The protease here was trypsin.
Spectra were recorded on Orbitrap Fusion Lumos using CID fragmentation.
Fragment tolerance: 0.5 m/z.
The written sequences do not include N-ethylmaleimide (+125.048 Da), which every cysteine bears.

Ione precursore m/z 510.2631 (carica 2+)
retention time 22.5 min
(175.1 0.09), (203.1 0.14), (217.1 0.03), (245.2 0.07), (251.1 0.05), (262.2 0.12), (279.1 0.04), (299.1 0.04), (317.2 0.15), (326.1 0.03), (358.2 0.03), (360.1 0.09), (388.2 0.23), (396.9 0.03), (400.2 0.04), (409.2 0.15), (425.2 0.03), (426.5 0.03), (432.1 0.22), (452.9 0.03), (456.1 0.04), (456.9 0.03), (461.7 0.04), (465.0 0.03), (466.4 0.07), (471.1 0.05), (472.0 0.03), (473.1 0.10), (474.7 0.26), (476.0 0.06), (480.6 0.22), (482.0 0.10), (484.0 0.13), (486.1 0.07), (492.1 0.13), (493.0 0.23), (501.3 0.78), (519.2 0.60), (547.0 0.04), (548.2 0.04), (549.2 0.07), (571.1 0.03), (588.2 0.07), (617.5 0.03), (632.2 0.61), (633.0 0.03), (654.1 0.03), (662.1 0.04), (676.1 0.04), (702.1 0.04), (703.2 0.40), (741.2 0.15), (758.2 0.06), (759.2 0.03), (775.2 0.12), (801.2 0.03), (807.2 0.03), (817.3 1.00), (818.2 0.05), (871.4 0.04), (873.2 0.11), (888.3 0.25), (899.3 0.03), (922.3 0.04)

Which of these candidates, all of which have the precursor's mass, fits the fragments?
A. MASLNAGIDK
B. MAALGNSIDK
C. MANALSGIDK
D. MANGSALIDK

C, sequence MANALSGIDK. Matching the b and y ions to the spectrum gives 10 for A, 9 for B, 15 for C and 10 for D.

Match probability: 0.99
Labelled peaks: 817.3 y8, 501.3 parent-H2O^2, 632.2 y6, 519.2 y5, 703.2 y7, 888.3 y9, 388.2 b4, 432.1 y4, 409.2 y8^2, 317.2 b3, 741.2 b8-NH3, 203.1 b2, 484.0 b5-NH3, 262.2 y2, 873.2 b9, 473.1 a5, 360.1 a4, 175.1 a2, 588.2 b6, 758.2 b8, 818.2 y8 iso1, 299.1 b3-H2O, 871.4 y9-NH3, 358.2 y3-NH3, 633.0 y6 iso1, 571.1 b6-NH3, 759.2 b8 iso1